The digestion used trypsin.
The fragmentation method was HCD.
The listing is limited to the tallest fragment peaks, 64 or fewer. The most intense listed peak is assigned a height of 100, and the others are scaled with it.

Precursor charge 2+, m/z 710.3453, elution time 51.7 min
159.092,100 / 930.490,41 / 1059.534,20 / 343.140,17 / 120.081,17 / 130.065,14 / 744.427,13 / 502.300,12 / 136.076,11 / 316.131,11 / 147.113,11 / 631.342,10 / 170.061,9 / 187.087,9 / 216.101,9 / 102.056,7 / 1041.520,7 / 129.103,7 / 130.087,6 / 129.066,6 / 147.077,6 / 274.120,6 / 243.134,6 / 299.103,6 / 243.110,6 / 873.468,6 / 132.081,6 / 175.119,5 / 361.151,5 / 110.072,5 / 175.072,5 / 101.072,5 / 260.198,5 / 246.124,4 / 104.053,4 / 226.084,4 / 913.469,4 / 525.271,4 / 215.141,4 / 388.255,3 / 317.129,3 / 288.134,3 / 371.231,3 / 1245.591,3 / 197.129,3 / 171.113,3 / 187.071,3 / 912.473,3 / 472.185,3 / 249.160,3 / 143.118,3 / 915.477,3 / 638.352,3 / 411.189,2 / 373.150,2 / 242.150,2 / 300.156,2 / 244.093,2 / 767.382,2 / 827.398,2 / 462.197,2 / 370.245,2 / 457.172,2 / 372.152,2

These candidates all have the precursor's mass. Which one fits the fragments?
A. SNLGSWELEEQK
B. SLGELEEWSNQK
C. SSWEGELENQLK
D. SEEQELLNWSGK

Candidate C. For the b and y ions, the match counts are 1 for A, 1 for B, 11 for C and 1 for D.

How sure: 99%
Fragment matches: 147.113 y1, 260.198 y2, 388.255 y3, 502.300 y4, 631.342 y5, 744.427 y6, 873.468 y7, 930.490 y8, 1059.534 y9, 175.072 b2, 361.151 b3, 129.103 y1-18, 130.087 y1-17, 370.245 y3-18, 371.231 y3-17, 912.473 y8-18, 913.469 y8-17, 1041.520 y9-18, 343.140 b3-18, 472.185 b4-18, 147.077 a2, 187.071 int EG, 215.141 int EL-28, 226.084 int EN-18, 242.150 int QL, 243.110 int NQ, 243.134 int EL, 244.093 int EN, 246.124 int SW-28, 274.120 int SW, 288.134 int WE-28, 300.156 int GEL, 316.131 int WE, 372.152 int ENQ, 373.150 int WEG, 101.072 imm(Q), 102.056 imm(E), 159.092 imm(W)